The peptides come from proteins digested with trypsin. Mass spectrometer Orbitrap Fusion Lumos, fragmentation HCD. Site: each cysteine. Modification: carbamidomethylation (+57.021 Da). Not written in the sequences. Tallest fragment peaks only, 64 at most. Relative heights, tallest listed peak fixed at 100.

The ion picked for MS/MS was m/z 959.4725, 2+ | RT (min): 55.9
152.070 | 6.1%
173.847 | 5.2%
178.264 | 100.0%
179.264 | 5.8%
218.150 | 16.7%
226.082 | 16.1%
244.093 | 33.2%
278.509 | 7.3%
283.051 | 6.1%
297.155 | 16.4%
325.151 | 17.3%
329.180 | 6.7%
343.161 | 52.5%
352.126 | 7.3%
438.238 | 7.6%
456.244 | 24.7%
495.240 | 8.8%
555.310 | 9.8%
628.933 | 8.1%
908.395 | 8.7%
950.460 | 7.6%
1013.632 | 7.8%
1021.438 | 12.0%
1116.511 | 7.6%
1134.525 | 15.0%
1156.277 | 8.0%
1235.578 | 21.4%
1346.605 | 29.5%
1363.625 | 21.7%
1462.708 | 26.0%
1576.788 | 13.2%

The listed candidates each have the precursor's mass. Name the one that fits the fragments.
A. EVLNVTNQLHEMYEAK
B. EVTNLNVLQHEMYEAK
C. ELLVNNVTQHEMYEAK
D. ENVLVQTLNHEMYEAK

Candidate D, ENVLVQTLNHEMYEAK. Compare the matched b and y ions: 5 for A, 1 for B, 2 for C and 10 for D.

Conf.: very strong, 99%
Annotated peaks: 218.15 [y2], 226.08 [b2-18], 244.09 [b2], 325.15 [b3-18], 329.18 [y3-18], 343.16 [b3], 438.24 [b4-18], 456.24 [b4], 555.31 [b5], 950.46 [prec-18^2], 1021.44 [y8], 1116.51 [y9-18], 1134.53 [y9], 1235.58 [y10], 1346.61 [y11-17], 1363.63 [y11], 1462.71 [y12]